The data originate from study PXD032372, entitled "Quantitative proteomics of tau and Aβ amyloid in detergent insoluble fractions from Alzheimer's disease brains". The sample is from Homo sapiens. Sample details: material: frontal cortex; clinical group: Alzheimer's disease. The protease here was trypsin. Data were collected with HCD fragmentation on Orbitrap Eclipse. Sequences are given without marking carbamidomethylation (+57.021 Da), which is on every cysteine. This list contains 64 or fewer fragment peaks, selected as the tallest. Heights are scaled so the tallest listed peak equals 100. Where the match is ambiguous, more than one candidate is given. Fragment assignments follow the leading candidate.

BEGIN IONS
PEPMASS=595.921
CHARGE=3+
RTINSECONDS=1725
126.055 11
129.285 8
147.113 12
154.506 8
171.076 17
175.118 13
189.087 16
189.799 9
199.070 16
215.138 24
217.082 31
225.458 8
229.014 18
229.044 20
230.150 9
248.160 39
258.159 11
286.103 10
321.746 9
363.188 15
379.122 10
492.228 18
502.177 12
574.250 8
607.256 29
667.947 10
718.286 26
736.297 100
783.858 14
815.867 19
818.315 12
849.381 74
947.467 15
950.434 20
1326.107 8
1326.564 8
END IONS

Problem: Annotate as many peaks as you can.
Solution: y1+ = 147.113, y2+ = 248.160, y3+ = 363.188, y4+ = 492.228, y5+ = 607.256, y6+ = 736.297, y7+ = 849.381, y8+ = 950.434, b2+ = 217.082, y2-H2O+ = 230.150, y6-H2O+ = 718.286, y10-H2O++ = 574.250, b2-H2O+ = 199.070, b3-H2O+ = 286.103, b5-H2O+ = 502.177, b8-H2O+ = 818.315, a2+ = 189.087, int. TI = 215.138

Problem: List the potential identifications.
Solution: ESSESTNTTIEDEDTK
Probability correct: 0.99

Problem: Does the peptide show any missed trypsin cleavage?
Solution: No missed cleavages.